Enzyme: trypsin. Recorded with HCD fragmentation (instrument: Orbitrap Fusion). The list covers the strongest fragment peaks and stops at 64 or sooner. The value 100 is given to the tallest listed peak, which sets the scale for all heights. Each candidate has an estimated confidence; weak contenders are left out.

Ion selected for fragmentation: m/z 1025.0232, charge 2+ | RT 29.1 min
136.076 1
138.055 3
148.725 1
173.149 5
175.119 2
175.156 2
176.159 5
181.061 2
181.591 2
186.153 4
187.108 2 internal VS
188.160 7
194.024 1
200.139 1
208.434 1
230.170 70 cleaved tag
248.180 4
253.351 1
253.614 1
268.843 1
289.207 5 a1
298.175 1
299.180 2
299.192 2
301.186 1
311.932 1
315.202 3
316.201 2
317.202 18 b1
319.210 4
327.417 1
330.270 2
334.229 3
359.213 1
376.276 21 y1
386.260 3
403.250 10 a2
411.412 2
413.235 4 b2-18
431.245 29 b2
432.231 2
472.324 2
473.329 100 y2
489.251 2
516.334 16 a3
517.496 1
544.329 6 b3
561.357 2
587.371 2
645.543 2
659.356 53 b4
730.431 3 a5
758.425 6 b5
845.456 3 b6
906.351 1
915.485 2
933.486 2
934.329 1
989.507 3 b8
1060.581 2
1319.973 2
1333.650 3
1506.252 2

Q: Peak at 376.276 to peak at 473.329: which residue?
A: The match is proline (P): gap 97.053, residue mass 97.053.

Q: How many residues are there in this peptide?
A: A total of 15 residues.

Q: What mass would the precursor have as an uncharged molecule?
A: Using (m/z − 1.00728) × 2, the mass is 2048.032 Da.

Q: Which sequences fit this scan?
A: (+229.16)-SNIDVSSGVEDEDPK(+229.16) - near certain